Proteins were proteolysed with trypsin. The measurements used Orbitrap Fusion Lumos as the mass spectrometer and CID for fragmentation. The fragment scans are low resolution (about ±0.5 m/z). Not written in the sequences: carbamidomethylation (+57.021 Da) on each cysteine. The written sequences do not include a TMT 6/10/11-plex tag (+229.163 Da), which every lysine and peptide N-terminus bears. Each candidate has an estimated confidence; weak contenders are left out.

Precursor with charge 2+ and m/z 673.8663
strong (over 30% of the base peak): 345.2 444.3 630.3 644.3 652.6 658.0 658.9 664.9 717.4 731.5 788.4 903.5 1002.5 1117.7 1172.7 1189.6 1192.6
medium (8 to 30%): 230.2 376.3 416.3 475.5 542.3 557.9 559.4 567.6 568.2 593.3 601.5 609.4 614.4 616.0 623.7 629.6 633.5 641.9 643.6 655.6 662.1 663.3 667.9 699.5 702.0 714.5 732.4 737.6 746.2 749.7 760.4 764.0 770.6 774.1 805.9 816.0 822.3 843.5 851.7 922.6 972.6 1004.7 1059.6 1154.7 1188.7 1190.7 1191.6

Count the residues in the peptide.
The peptide is 10 residues long.

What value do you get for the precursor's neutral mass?
Subtract 1.00728 from the m/z and multiply the result by 2: 1345.718 Da.

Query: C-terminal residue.
Residue: arginine (R).

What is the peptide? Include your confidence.
* DVWSAPSSLR (confidence 0.99)

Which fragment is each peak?
345.2 -> b1 | 416.3 -> a2 | 444.3 -> b2 | 542.3 -> y5-NH3 | 559.4 -> y5 | 630.3 -> y6 or b3 | 664.9 -> parent-H2O²⁺ | 717.4 -> y7 or b4 | 760.4 -> a5 | 788.4 -> b5 | 903.5 -> y8 | 972.6 -> b7 | 1002.5 -> y9 | 1059.6 -> b8 | 1154.7 -> b9-H2O | 1172.7 -> b9

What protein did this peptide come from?
Ubiquitin carboxyl-terminal hydrolase 43 (USP43, Q70EL4), residues 1062 to 1071.

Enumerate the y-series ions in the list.
y5, y8 and y9.

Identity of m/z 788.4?
The ion at m/z 788.4 is b5, corresponding to the first 5 residues (DVWSA), charge 1+.